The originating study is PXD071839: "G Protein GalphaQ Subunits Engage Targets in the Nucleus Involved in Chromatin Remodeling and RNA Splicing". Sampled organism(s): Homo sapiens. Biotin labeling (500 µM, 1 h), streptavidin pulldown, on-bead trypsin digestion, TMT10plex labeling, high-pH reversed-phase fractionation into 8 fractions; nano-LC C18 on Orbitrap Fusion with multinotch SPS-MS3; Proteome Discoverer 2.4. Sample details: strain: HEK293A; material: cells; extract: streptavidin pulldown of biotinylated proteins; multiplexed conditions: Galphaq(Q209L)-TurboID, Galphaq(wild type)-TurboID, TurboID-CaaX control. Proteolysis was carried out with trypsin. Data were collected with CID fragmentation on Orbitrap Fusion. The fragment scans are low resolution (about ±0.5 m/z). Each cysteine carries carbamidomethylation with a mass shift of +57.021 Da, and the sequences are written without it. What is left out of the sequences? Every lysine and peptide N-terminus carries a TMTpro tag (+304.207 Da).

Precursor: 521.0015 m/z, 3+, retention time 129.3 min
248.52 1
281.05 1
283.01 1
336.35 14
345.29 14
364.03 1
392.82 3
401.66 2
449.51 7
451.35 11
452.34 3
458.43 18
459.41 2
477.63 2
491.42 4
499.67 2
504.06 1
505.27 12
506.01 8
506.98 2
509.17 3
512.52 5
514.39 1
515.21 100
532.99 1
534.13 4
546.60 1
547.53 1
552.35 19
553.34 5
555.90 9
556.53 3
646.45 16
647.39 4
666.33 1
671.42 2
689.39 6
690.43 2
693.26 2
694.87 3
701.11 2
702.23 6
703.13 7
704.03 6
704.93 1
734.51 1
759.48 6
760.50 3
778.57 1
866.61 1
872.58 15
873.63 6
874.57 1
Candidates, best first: {"LLDILHTK": "very strong"}
Modified residues: only the fixed ones
Molecular formula: C60[13C]14H127N13[15N]4O18
Mass error: -4.4 ppm
Intensity explained: 71%
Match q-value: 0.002
From protein: Caspase recruitment domain-containing protein 11 (CARD11, Q9BXL7)
Taxon: Homo sapiens
Order not shown by the fragments: L1-D3
Ion assignments: 345.29 y3++; 392.82 y4-H2O++; 451.35 y1; 452.34 y1 13C; 458.43 y5++; 505.27 b6++; 515.21 precursor-H2O+++; 552.35 y2; 553.34 y2 13C; 555.90 b7++; 646.45 b3; 647.39 b3 13C; 689.39 y3; 690.43 y3 13C; 759.48 b4; 760.50 b4 13C; 872.58 b5; 873.63 b5 13C